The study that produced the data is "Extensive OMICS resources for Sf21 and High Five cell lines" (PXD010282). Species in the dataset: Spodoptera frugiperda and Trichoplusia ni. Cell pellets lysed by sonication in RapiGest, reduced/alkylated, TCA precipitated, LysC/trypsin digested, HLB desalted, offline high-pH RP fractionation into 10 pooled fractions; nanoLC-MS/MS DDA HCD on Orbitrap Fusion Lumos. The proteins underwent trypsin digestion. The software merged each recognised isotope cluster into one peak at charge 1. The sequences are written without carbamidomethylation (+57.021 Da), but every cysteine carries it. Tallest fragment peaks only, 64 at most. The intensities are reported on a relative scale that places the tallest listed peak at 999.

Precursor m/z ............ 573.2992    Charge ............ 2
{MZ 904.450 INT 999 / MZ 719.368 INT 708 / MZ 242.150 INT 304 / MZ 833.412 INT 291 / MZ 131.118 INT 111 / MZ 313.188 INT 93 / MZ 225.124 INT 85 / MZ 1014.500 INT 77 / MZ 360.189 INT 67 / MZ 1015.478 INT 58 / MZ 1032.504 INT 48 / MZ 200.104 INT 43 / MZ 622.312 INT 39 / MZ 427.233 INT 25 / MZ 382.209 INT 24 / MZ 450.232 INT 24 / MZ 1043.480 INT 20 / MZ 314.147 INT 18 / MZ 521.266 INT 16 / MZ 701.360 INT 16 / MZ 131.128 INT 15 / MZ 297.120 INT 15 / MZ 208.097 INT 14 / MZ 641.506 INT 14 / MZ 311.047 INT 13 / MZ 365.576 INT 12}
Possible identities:
1. IQANPTASTSR | 99%
PTMs: none | Formula: C46H80N16O18 | Calculated monoisotopic mass: 1144.5836 Da | Organism: Trichoplusia ni | Residues whose order the peaks leave open: S8-R11
Ion assignments: 904.45 [y(9)] | 719.37 [y(7)] | 242.15 [b(2)] | 833.41 [y(8)] | 313.19 [b(3)] | 225.12 [b(2)-17] | 1014.50 [y(10)-18] | 360.19 [y(7)^2] | 1015.48 [y(10)-17] | 1032.50 [y(10)] | 200.10 [QA internal] | 622.31 [y(6)] | 427.23 [b(4)] | 450.23 [y(4)] | 314.15 [QAN internal] | 521.27 [y(5)] | 701.36 [y(7)-18]